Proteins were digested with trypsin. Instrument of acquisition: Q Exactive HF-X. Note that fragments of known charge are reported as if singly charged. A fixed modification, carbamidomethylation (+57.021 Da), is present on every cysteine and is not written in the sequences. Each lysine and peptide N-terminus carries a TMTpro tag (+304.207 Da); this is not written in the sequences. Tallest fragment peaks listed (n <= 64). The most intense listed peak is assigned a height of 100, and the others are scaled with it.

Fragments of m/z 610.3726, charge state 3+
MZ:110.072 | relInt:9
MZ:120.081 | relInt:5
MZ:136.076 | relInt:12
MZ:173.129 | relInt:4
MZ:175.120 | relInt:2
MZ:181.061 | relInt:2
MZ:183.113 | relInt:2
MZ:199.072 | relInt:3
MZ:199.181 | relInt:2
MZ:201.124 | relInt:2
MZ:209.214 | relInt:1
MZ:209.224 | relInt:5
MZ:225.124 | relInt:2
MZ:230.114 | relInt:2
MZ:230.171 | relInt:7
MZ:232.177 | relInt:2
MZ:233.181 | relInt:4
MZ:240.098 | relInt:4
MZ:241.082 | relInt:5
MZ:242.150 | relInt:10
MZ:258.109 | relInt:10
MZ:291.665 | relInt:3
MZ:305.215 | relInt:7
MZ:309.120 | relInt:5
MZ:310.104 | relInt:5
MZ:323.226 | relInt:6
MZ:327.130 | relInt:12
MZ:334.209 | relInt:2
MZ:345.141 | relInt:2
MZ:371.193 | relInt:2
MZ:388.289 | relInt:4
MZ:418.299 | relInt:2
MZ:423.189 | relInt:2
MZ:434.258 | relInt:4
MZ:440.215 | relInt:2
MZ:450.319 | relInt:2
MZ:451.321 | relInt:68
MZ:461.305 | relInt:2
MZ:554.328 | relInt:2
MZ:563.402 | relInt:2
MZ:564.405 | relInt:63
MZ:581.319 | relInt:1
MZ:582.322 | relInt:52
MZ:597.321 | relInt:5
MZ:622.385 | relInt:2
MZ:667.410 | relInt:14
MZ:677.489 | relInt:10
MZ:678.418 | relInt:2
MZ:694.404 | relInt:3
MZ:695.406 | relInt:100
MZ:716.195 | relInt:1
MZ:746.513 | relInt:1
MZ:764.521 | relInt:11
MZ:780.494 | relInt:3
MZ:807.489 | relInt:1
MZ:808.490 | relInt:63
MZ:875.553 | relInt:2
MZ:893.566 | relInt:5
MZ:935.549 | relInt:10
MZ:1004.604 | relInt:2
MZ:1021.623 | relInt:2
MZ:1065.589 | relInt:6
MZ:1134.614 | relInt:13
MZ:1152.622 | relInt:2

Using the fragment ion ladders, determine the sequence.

The precursor's neutral mass is 1828.096 Da, given m/z 610.3726 and charge 3+.

Starting from water plus a proton (19.018), the y series reads from the C-terminus:
y1 451.321: +432.303 = K(+304.21)
y2 564.405: +113.084 = L/I
y3 677.489: +113.084 = L/I
y4 764.521: +87.032 = S
y5 893.566: +129.045 = E
y6 1021.623: +128.057 = Q
Whole peptide (MH+) minus the last y ion: 807.48 = a stretch of undetermined residues

For the b series, read from the N-terminus and start from a proton (1.007):
b2 582.322: +581.315 = tentatively N + Y, after taking off the terminal +304.21, order unknown
b3 695.406: +113.084 = L/I
b4 808.490: +113.084 = L/I
b6 1065.589: +257.099 = tentatively A + W, or C(+57.02) + P, or E + Q, order unknown
b7 1152.622: +87.033 = S
The last b ion falls 658.47 short of MH+ minus water, which corresponds to a stretch of undetermined residues

These singly charged ions give only part of the sequence: {581.315}LLQESLLK. Mass does not tell L from I, so L stands for either.

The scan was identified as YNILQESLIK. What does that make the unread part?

581.315 Da is [TMTpro]-YN, whose residues add up to 581.313.
The peptide's calculated mass is 1828.096 Da.

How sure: 99%
Peak assignments:
immonium Y	136.076
internal-SL-CO	173.129
internal-SL-H2O	183.113
internal-SL	201.124
internal-QE-CO	230.114
internal-QE-H2O	240.098
internal-LQ	242.150
internal-QE	258.109
cleaved tag	305.215
internal-QES-H2O	327.130
internal-QES	345.141
internal-LQE	371.193
y1	451.321
a2	554.328
y2	564.405
b2	582.322
a3	667.410
y3	677.489
b3	695.406
y4-H2O	746.513
y4	764.521
a4	780.494
b4	808.490
y5-H2O	875.553
y5	893.566
y6-NH3	1004.604
y6	1021.623
b6	1065.589
b7-H2O	1134.614
b7	1152.622